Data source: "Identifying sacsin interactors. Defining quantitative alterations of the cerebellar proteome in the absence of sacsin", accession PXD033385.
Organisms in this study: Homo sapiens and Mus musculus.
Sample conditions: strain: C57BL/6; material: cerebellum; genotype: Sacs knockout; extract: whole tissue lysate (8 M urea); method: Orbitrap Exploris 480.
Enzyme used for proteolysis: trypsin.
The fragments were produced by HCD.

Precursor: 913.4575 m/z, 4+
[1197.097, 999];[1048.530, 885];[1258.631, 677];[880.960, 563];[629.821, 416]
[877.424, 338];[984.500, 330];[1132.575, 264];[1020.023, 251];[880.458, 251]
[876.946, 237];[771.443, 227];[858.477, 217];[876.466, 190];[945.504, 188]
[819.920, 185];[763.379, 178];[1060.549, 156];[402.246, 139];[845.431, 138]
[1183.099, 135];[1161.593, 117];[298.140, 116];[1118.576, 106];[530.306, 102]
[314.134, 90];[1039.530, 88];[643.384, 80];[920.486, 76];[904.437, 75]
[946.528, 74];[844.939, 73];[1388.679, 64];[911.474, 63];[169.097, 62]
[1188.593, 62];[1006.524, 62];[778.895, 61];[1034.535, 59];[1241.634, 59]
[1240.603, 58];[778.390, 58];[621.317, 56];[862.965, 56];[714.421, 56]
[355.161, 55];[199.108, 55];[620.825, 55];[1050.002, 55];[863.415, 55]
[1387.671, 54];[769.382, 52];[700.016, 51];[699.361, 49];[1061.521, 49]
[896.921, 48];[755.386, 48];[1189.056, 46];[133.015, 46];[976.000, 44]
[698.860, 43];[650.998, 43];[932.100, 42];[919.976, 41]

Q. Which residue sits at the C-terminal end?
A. R, that is, arginine.

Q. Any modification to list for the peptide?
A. Modifications to report: none.

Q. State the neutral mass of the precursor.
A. 3649.801 Da, the result of (m/z minus 1.00728) times 4.

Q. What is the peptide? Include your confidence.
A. RRLPHNATTGYEELLSEAGPAEPTDSSGALQGGLR
Certainty: 99%
Lower-ranked matches: nothing close

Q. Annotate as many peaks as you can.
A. 169.097 internal-PA; 199.108 internal-PT; 298.140 internal-PAE; 314.134 internal-PTD; 355.161 internal-EAGP; 402.246 y4; 530.306 y5; 620.825 y13-H2O++; 621.317 y13-NH3++; 629.821 y13++; 643.384 y6; 698.860 b12++; 699.361 b19+++; 714.421 y7; 755.386 b21+++; 763.379 b13++; 769.382 y16-H2O++; 771.443 y8; 778.390 y16++; 778.895 y16++ isotope; 819.920 b14++; 858.477 y9; 876.466 b15++; 911.474 b16-NH3++; 919.976 b16++; 920.486 b16++ isotope; 945.504 y10; 946.528 b8; 976.000 b17-NH3++; 984.500 b17++; 1020.023 b18++; 1039.530 b19-H2O++; 1048.530 b19++; 1060.549 y11; 1132.575 b21++; 1161.593 y12; 1188.593 b22-NH3++; 1197.097 b22++; 1240.603 y13-H2O; 1241.634 y13-NH3; 1258.631 y13; 1387.671 y14; 1388.679 b26-NH3++